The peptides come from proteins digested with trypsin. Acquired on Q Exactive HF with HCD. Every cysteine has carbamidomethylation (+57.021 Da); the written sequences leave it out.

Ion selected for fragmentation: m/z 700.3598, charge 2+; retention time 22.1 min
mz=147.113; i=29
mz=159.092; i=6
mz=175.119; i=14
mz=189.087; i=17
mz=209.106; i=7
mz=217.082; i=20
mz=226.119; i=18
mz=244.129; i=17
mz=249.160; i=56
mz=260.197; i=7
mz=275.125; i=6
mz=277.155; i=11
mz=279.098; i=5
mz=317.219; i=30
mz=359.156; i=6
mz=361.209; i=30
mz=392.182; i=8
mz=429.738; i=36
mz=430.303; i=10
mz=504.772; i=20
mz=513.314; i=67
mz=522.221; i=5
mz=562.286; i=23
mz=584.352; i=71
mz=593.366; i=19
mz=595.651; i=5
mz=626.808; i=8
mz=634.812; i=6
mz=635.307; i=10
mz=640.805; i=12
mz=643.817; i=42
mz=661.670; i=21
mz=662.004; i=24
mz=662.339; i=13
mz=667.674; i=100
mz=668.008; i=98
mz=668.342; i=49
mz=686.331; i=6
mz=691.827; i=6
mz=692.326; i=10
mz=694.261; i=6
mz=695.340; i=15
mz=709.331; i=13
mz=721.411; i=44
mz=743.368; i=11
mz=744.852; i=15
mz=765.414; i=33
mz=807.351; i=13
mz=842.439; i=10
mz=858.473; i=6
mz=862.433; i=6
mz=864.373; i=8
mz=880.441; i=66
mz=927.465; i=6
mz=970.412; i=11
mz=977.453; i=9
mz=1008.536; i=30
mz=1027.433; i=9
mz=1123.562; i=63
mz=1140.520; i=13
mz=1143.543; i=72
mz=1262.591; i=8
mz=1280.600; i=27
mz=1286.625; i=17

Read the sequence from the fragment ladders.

From precursor m/z 700.3598 and charge 2+, the neutral mass comes to 1398.705 Da.

Reading from the C-terminal end, the y series starts at water plus a proton (19.018):
y1 147.113: +128.095 = K
y2 260.197: +113.084 = L/I
y3 317.219: +57.022 = G
y4 430.303: +113.084 = L/I
y5 593.366: +163.063 = Y
y7 765.414: +172.048 = possibly D + G
y8 880.441: +115.027 = D
y9 1008.536: +128.095 = K
y10 1123.562: +115.026 = D
y11 1286.625: +163.063 = Y
Remainder from the last y ion to MH+: 113.09 = L/I

With a proton (1.007) as the starting point, the b ladder from the N-terminus reads:
b2 277.155: +276.148 = possibly L/I + Y
b3 392.182: +115.027 = D
b5 635.307: +243.125 = possibly D + K, or R + S
b6 692.326: +57.019 = G
b7 807.351: +115.025 = D
b8 970.412: +163.061 = Y
b10 1140.520: +170.108 = possibly A + V, or G + L/I
Gap from the last b ion to MH+ - H2O: 241.18 = possibly K + L/I

The matching peptide is IYDKDGDYIGIK; 1398.703 Da is its calculated mass. The masses do not tell L from I, so that choice is not read from the ladders.

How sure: 0.99
Matched peaks:
880.441	y8
1123.562	y10
249.160	a2
643.817	y11²⁺
765.414	y7
317.219	y3
1008.536	y9
147.113	y1
562.286	y10²⁺
504.772	y9²⁺
593.366	y5
1286.625	y11
1140.520	b10
807.351	b7
277.155	b2
970.412	b8
430.303	y4
635.307	b5
692.326	b6
392.182	b3
260.197	y2
862.433	y8-H2O
634.812	y11-H2O²⁺
359.156	internal-DKD
522.221	internal-YDKD